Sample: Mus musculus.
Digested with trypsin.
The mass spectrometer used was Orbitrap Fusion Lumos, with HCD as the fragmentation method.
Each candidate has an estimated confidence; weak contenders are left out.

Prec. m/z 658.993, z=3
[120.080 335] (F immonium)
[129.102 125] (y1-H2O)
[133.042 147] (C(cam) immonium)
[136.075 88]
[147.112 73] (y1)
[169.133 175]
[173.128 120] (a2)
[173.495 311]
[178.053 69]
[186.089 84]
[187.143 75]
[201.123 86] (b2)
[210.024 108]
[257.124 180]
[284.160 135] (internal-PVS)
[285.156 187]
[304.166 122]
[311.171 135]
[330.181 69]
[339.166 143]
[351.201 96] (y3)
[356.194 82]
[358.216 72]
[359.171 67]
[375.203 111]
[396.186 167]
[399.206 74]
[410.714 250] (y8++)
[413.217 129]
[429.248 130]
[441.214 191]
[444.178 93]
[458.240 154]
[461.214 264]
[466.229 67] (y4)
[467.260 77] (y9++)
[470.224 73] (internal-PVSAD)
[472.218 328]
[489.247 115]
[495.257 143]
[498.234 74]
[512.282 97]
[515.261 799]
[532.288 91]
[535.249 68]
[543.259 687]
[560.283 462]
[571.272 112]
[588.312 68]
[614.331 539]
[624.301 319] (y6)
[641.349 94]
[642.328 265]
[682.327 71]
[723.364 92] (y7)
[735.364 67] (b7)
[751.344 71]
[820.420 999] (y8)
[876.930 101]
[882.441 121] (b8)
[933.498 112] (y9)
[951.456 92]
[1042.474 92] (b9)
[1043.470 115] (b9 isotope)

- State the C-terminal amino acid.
  K = lysine.

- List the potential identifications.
  1. SIKDGFSFC[Carbamidomethyl]IPVSADGFK 99%

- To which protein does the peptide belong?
  E3 SUMO-protein ligase RanBP2 (Ranbp2, Q9ERU9), residues 1719 to 1736.